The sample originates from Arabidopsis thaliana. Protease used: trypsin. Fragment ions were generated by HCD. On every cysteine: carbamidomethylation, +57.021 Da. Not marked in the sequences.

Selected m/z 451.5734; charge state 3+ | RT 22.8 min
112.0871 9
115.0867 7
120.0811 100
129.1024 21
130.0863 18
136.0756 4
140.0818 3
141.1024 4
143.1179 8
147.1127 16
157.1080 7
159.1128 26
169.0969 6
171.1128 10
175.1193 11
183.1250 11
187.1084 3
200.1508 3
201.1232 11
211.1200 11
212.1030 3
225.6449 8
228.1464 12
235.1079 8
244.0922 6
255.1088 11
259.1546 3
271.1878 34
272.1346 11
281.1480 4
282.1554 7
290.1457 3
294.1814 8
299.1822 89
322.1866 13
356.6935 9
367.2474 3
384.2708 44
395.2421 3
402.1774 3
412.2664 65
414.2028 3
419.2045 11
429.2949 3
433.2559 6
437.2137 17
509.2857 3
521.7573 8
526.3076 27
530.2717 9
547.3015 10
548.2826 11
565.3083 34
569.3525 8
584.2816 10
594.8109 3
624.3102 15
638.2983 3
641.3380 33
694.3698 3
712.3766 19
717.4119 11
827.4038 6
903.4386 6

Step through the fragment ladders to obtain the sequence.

Taking the precursor at m/z 451.5734 with its charge of 3+, we get a neutral mass of 1351.698 Da.

y series (read from the C-terminus; start 19.018, water plus a proton):
y1 147.1127: +128.0949 = K
y2 294.1814: +147.0687 = F
y4 565.3083: +271.1269 = maybe D + R; order not shown
y5 712.3766: +147.0683 = F
y6 827.4038: +115.0272 = D
How far from the last y ion to MH+? 525.30 = an open gap

b series from the N-terminal end, starting value H+ (1.007):
b2 228.1464: +227.1391 = maybe A + R, or L/I + N, or Q + V; order not shown
b3 299.1822: +71.0358 = A
b4 412.2664: +113.0842 = L/I
b5 526.3076: +114.0412 = N
b6 641.3380: +115.0304 = D
b8 903.4386: +262.1006 = maybe D + F, or M + M; order not shown
(MH+ - H2O) less the final b ion: 431.26 = an open gap

Joining the ladders at b 903.4386 and y 565.3083: 115.03 = D
Joining the ladders at b 903.4386 and y 294.1814: 156.09 = R

These singly charged ions give only part of the sequence: {227.1391}ALNDFDRFK. I and L are not distinguished.

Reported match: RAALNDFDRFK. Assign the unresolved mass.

227.1391 Da is RA, whose residues add up to 227.138.
Calculated mass 1351.700 Da; observed 1351.698 Da.

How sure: 99%
Identified fragments:
mz,ion
112.0871,imm. R-NH3
120.0811,imm. F
129.1024,y1-H2O
130.0863,y1-NH3
147.1127,y1
200.1508,a2
211.1200,b2-NH3
225.6449,y3^2
228.1464,b2
271.1878,a3
272.1346,int(DR)
282.1554,b3-NH3
294.1814,y2
299.1822,b3
356.6935,y5^2
384.2708,a4
395.2421,b4-NH3
412.2664,b4
414.2028,y6^2
419.2045,int(FDR)
433.2559,y3-NH3
509.2857,b5-NH3
521.7573,b9-NH3^2
526.3076,b5
530.2717,b9^2
547.3015,y4-H2O
548.2826,y4-NH3
565.3083,y4
624.3102,b6-NH3
641.3380,b6
694.3698,y5-H2O
712.3766,y5
827.4038,y6
903.4386,b8